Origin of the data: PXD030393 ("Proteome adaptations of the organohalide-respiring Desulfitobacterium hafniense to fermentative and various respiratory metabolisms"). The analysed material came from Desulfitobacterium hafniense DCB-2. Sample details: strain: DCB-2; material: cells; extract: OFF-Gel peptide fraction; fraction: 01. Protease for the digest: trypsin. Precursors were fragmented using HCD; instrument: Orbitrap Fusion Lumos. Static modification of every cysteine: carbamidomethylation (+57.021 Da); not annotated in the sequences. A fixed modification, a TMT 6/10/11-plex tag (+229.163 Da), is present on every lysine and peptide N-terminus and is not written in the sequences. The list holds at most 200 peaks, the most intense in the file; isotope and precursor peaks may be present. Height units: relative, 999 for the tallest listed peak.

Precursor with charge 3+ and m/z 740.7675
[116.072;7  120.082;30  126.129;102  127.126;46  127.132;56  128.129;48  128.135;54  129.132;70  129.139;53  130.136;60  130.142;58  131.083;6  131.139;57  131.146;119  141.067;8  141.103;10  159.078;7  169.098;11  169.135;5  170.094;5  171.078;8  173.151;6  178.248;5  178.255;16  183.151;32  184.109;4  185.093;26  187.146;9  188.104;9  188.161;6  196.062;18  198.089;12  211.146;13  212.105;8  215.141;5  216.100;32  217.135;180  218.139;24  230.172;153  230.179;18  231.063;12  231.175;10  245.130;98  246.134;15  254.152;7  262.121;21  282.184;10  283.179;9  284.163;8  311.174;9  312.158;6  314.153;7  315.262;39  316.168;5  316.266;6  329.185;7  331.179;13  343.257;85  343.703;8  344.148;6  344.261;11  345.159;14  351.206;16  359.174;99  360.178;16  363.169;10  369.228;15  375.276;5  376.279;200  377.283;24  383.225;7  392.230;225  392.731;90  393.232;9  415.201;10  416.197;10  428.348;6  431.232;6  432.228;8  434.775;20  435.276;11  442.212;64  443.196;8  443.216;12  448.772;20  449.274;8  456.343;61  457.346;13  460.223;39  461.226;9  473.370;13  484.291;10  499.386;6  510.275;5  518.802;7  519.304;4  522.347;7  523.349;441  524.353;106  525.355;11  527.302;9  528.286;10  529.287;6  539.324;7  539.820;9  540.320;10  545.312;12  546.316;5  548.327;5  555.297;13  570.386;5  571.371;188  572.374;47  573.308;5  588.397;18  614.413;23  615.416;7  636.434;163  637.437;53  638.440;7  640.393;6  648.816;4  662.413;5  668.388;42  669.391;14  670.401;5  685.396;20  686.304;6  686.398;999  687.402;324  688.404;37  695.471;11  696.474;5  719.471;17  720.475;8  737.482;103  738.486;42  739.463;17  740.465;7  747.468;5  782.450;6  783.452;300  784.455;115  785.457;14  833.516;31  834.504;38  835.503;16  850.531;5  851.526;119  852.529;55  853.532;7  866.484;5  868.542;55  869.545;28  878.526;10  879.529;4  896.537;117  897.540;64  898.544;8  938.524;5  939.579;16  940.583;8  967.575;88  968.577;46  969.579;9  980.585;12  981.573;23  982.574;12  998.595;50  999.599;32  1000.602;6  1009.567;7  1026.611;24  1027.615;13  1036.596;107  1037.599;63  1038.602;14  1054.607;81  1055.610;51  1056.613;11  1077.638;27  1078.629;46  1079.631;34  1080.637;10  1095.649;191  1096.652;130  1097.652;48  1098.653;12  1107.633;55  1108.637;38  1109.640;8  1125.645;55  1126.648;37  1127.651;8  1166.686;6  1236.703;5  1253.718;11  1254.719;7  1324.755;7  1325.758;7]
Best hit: ILDDPIASAPFNTLFK, firm
PTMs: only the fixed ones
Chemical formula: C99[13C]8H168N20[15N]2O28
Calculated mass: 2219.2608 Da
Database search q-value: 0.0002
Order not shown by the fragments: none
Matched peaks: 686.398 is b4; 523.349 is y2; 687.402 is b4 13C; 783.452 is b5; 376.279 is y1; 1095.649 is y7; 571.371 is b3; 217.135 is internal PF-28; 636.434 is y3; 230.172 is intact tag; 1096.652 is y7 13C; 851.526 is y5; 131.146 is reporter ion; 896.537 is b6; 784.455 is b5 13C; 1036.596 is b8-18; 524.353 is y2 13C; 737.482 is y4; 126.129 is reporter ion; 359.174 is internal PFN; 245.130 is internal PF; 967.575 is b7; 343.257 is b1; 1054.607 is b8; 129.132 is reporter ion; 897.540 is b6 13C; 1037.599 is b8-18 13C; 456.343 is b2; 130.136 is reporter ion; 130.142 is reporter ion; 131.139 is reporter ion; 127.132 is reporter ion; 1125.645 is b9; 852.529 is y5 13C; 1107.633 is b9-18; 868.542 is a6; 128.135 is reporter ion; 129.139 is reporter ion; 637.437 is y3 13C; 1055.610 is b8 13C; 998.595 is y6; 128.129 is reporter ion; 1097.652 is a9; 572.374 is b3 13C; 127.126 is reporter ion; 968.577 is b7 13C; 1078.629 is y7-17; 738.486 is y4 13C; 668.388 is b4-18; 315.262 is a1; 460.223 is internal PFNT; 834.504 is y5-17; 1108.637 is b9-18 13C; 1126.648 is b9 13C; 688.404 is b4 13C2; 1079.631 is y7-17 13C; 183.151 is internal PI-28; 999.599 is y6 13C; 216.100 is internal NT; 833.516 is y5-18; 120.082 is F immonium; 869.545 is a6 13C; 1077.638 is y7-18; 1026.611 is a8; 377.283 is y1 13C; 218.139 is internal PF-28 13C; 981.573 is y6-17; 262.121 is internal FN; 719.471 is y4-18; 360.178 is internal PFN 13C; 939.579 is a7; 835.503 is y5-17 13C; 246.134 is internal PF 13C; 1038.602 is b8-18 13C2; 345.159 is internal FNT-18; 785.457 is b5 13C2; 669.391 is b4-18 13C; 211.146 is internal PI; 457.346 is b2 13C; 1027.615 is a8 13C; 198.089 is internal NT-18; 231.063 is internal DD; 1098.653 is a9 13C; 980.585 is y6-18; 982.574 is y6-17 13C; 169.098 is internal AP; 1056.613 is b8 13C2; 525.355 is y2 13C2; 344.261 is b1 13C; 1253.718 is y9; 1080.637 is y7-17 13C2; 363.169 is internal FNT; 282.184 is internal PIA; 540.320 is y7-17(2+) 13C; 141.103 is internal AP-28; 878.526 is b6-18; 231.175 is intact tag 13C; 461.226 is internal PFNT 13C; 311.174 is internal NTL-18; 539.820 is y7-17(2+); 969.579 is b7 13C2; 187.146 is internal TL-28; 188.104 is internal NT-28; 1127.651 is b9 13C2; 141.067 is internal AS-18; 940.583 is a7 13C; 1109.640 is b9-18 13C2; 720.475 is y4-18 13C; 898.544 is b6 13C2; 539.324 is y7-18(2+); 853.532 is y5 13C2; 1324.755 is y10; 159.078 is internal AS; 1254.719 is y9 13C; 1325.758 is y10 13C; 638.440 is y3 13C2; 329.185 is internal NTL; 428.348 is a2; 316.266 is a1 13C; 1166.686 is y8; 344.148 is internal LDD; 1000.602 is y6 13C2; 131.083 is internal AS-28; 316.168 is internal APF; 215.141 is internal TL; 1236.703 is y9-17; 573.308 is internal PFNTL; 548.327 is y7(2+); 879.529 is b6-18 13C